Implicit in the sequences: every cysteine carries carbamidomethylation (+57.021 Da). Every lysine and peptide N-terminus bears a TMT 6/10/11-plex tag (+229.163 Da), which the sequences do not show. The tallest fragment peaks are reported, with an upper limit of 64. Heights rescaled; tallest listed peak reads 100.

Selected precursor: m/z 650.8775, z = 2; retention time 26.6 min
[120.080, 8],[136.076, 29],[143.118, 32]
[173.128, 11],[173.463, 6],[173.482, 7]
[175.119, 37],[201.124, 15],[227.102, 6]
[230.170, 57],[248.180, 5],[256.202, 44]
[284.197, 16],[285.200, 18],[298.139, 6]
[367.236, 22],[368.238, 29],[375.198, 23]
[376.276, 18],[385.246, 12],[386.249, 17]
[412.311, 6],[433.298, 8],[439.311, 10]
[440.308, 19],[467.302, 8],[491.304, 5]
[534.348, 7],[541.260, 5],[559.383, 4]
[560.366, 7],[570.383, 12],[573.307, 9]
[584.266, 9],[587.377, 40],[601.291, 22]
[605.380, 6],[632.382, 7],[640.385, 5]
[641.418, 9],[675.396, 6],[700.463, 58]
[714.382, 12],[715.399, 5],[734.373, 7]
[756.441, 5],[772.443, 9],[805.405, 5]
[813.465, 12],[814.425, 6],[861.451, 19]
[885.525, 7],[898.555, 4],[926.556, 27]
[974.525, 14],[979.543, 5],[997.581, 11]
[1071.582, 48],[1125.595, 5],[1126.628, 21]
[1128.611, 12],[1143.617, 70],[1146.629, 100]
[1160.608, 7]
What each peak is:
mz,ion
120.080,imm. F
175.119,y(1)
230.170,whole tag
298.139,internal PEA
375.198,y(3)
412.311,a(2)
440.308,b(2)
559.383,a(3)
584.266,y(5)-NH3
587.377,b(3)
601.291,y(5)
700.463,b(4)
714.382,y(6)
861.451,y(7)
898.555,a(6)
926.556,b(6)
974.525,y(8)
997.581,b(7)
1126.628,b(8)
Assignment: PLFLPEAER
Confidence in the match: firm
Cleavages seen: 7 of 8
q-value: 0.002
Source protein: ATP-dependent Clp protease proteolytic subunit (CHLRE_14g619100v5, A0A2K3CXW8)
Protein's organism: Chlamydomonas reinhardtii
Order taken from the database: P5-E6

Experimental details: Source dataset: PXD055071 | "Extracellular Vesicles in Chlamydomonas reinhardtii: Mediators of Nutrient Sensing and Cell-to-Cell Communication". Sample: Chlamydomonas reinhardtii. The sample: material: extracellular vesicles from culture medium. The protease here was trypsin. Instrument and fragmentation method: Orbitrap Fusion, HCD.